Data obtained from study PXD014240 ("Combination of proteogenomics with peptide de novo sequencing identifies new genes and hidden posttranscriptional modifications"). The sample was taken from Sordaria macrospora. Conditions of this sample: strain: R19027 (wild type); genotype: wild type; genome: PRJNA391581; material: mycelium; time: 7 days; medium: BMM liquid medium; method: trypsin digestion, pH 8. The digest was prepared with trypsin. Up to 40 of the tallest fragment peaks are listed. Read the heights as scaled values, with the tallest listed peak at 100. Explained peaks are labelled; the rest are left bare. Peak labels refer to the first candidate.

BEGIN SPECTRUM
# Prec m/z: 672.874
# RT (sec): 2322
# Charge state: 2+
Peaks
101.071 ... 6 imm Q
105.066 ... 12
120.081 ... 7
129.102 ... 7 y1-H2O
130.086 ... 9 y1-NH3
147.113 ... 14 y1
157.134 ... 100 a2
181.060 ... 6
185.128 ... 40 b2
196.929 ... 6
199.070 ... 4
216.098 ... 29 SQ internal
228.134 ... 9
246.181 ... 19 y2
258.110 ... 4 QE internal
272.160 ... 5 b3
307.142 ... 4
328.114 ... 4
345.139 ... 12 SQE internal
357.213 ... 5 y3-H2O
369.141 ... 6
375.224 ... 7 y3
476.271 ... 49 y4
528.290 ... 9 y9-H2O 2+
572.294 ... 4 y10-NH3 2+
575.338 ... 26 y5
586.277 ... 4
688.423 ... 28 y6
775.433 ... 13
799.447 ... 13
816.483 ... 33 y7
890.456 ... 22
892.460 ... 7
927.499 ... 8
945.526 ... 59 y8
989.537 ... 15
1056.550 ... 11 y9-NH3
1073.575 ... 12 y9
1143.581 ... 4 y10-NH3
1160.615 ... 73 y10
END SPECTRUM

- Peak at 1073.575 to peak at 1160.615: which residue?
  Observed difference: 87.040. Matching residue: serine (S). Residue mass: 87.032.

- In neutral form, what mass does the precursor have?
  Multiplying (m/z − 1.00728) by 2 gives a neutral mass of 1343.733 Da.

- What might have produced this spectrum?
  AISQEQLVTEVK (prob. 99%)

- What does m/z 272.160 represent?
  Ion: b3. m/z: 272.160. Corresponds to the first 3 residues (AIS), charge 1+.

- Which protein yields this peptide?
  DNA/RNA-binding domain-containing protein (SMACR_01298, A0A8S9A095), residues 258 to 269.

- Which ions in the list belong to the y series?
  y1, y2, y3, y4, y5, y6, y7, y8, y9 and y10.